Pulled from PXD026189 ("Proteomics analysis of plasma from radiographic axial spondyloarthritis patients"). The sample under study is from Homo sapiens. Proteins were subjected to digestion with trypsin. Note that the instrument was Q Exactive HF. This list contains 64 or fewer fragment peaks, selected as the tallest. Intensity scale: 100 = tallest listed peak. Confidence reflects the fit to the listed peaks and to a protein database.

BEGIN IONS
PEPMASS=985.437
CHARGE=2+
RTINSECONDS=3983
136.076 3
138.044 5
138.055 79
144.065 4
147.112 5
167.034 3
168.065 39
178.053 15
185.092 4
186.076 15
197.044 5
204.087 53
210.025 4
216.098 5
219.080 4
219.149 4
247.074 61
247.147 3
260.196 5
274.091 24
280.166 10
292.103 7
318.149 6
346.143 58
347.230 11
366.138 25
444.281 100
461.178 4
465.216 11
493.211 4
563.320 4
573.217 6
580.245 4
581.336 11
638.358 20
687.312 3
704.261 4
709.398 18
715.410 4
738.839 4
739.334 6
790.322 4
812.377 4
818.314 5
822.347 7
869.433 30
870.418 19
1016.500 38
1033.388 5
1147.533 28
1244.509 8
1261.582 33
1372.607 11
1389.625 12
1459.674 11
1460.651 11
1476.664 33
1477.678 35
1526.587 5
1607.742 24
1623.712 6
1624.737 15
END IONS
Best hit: MDVFSQNMFC[+57.0215]AGHPSLK as its M+1 isotope
Probability correct: 0.90
PTMs: carbamidomethylation on C10
Theoretical neutral mass: 1967.8692 Da
Explained intensity: 59%
Bond coverage: 15 of 16
Protein match: Complement C1r subcomponent (C1R, P00736)
Protein's organism: Homo sapiens
Stretches of unproven order: M1-D2
Annotated peaks: 147.11 (y1) | 260.20 (y2) | 347.23 (y3) | 444.28 (y4) | 581.34 (y5) | 638.36 (y6) | 709.40 (y7) | 869.43 (y8) | 1016.50 (y9) | 1147.53 (y10) | 1261.58 (y11) | 1389.63 (y12) | 1476.66 (y13) | 738.84 (y13++) | 1623.71 (y14) | 812.38 (y14++) | 247.07 (b2) | 346.14 (b3) | 493.21 (b4) | 580.25 (b5) | 822.35 (b7) | 563.32 (y5-H2O) | 1372.61 (y12-NH3) | 1459.67 (y13-NH3) | 219.08 (a2) | 318.15 (a3) | 465.22 (a4) | 185.09 (PS internal) | 216.10 (SQ internal) | 461.18 (SQNM internal) | 739.33 (y13++ iso1) | 1477.68 (y13 iso1)